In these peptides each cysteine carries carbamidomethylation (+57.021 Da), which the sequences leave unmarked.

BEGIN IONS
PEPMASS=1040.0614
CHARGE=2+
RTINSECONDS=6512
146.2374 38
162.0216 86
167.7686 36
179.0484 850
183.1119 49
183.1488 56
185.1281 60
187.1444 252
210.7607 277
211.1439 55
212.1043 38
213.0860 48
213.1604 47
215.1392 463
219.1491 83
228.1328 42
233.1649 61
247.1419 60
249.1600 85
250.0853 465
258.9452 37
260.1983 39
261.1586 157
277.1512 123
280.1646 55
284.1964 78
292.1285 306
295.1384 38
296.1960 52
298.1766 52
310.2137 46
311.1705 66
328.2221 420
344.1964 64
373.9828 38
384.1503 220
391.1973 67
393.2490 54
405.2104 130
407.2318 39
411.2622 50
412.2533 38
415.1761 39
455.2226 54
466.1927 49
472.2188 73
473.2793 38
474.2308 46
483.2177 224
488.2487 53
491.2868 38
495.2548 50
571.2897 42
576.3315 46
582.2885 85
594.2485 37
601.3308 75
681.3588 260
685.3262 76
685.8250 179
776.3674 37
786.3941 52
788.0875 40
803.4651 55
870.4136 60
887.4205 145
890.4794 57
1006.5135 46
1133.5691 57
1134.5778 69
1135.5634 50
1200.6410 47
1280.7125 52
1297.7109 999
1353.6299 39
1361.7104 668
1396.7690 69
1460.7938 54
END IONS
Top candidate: TLLYQVPGGM[+15.9949]LSNLTSQLK (0.99)
PTMs: oxidation on M10 | Mass error: +0.0 ppm | Backbone bonds with an ion: 9 of 18 | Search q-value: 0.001 | Observed mass: 2078.108 Da | Order taken from the database: T1-L2, P7-L11, N13-L14, T15-Q17, L18-K19
Identified fragments: 1297.7109 (y13-CH4SO+), 1361.7104 (y13+), 215.1392 (b2+), 328.2221 (b3+), 681.3588 (y13++), 187.1444 (a2+), 405.2104 (LYQ internal), 601.3308 (b5-H2O+), 472.2188 (PGGM[+15.9949]L internal), 1396.7690 (y14-CH4SO+), 1134.5778 (y10-NH3+ 13C), 391.1973 (YQV internal), 311.1705 (VPGG internal), 890.4794 (y8+), 1133.5691 (y10-NH3+), 803.4651 (y7+), 1460.7938 (y14+), 488.2487 (YQVP internal), 786.3941 (y15-NH3++), 1135.5634 (y10-NH3+ 13C2), 310.2137 (b3-H2O+), 576.3315 (y5+), 260.1983 (y2+), 491.2868 (b4+), 473.2793 (b4-H2O+), 212.1043 (PGG internal)

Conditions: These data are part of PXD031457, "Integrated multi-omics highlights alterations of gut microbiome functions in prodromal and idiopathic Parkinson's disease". Proteins were subjected to digestion with trypsin. The spectra were recorded on Q Exactive HF.